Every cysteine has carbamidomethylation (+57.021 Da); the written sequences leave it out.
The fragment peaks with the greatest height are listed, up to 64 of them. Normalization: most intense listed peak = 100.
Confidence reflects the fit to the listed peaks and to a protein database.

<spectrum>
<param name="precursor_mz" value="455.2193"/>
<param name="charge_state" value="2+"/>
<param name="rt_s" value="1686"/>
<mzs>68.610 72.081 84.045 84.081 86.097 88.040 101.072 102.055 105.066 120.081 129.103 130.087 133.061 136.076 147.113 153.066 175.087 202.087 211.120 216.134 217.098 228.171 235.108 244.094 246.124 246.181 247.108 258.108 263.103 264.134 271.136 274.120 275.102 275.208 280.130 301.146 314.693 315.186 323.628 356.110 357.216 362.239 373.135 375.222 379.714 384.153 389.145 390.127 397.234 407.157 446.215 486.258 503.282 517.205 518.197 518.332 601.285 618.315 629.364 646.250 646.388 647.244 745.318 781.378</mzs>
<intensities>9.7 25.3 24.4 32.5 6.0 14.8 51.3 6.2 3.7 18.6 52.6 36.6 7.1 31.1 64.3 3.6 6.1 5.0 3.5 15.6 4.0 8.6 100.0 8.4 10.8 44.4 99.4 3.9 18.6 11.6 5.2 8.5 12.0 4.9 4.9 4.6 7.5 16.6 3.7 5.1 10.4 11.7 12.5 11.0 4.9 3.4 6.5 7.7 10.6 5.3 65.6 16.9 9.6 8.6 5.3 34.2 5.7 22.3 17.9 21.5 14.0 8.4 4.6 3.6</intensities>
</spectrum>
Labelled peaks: 72.081 is immonium V; 84.045 is immonium E-H2O; 84.081 is immonium K-NH3; 88.040 is immonium D; 101.072 is a1; 102.055 is immonium E; 129.103 is y1-H2O; 130.087 is y1-NH3; 136.076 is immonium Y; 147.113 is y1; 228.171 is y2-H2O; 244.094 is DQ internal; 246.181 is y2; 258.108 is QE internal; 264.134 is a2; 274.120 is b2-H2O; 275.102 is b2-NH3; 301.146 is y5-NH3²⁺; 357.216 is y3-H2O; 373.135 is DQE internal; 375.222 is y3; 389.145 is b3-H2O; 390.127 is b3-NH3; 407.157 is b3; 446.215 is precursor-H2O²⁺; 486.258 is y4-NH3; 503.282 is y4; 517.205 is b4-H2O; 518.197 is b4-NH3; 601.285 is y5-NH3; 618.315 is y5; 646.250 is b5-H2O; 745.318 is b6-H2O; 781.378 is y6
Sequences that fit:
#1 QYDQEVK, 99%
Mass error: +0.1 ppm; Matched intensity: 59%; Backbone bonds with an ion: 6 of 6; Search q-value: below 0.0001; Organism: Staphylococcus aureus; Residues whose order the peaks leave open: none

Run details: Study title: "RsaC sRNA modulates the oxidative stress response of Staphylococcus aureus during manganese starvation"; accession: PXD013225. The biological material was derived from Staphylococcus aureus. Digested with trypsin.